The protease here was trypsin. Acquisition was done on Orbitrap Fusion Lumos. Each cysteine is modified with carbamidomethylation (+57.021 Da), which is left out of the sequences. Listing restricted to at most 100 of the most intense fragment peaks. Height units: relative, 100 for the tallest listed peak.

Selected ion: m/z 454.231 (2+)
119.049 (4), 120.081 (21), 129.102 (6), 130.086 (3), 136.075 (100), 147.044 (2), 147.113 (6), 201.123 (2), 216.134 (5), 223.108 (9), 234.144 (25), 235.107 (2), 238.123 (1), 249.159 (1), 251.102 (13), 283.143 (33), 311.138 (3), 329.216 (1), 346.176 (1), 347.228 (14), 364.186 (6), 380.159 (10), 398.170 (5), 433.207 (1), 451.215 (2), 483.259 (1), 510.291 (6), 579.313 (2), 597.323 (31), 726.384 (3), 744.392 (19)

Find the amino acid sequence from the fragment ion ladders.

A precursor at m/z 454.231 with charge 2+ means a neutral mass of 906.447 Da.

y-ion series, C-terminus onward, starting at 19.018 (water plus a proton):
y1 147.113: +128.095 = K
y2 234.144: +87.031 = S
y3 347.228: +113.084 = L/I
y4 510.291: +163.063 = Y
y5 597.323: +87.032 = S
y6 744.392: +147.069 = F
Remainder from the last y ion to MH+: 163.06 = Y

b ladder from the N-terminus, baseline proton = 1.007:
b2 311.138: +310.131 = perhaps F + Y (order unknown)
b3 398.170: +87.032 = S

The peptide YFSYLSK is the match, with a theoretical mass of 906.449 Da. Note that the steps do not separate L from I.

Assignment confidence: secure
Annotation:
147.113	y1
234.144	y2
347.228	y3
510.291	y4
597.323	y5
744.392	y6
311.138	b2
398.170	b3
129.102	y1-H2O
130.086	y1-NH3
216.134	y2-H2O
329.216	y3-H2O
579.313	y5-H2O
726.384	y6-H2O
364.186	y6-NH3²⁺
380.159	b3-H2O
283.143	a2
201.123	internal-LS
223.108	internal-SY-CO
235.107	internal-FS
251.102	internal-SY
451.215	internal-SYLS
120.081	imm(F)
136.075	imm(Y)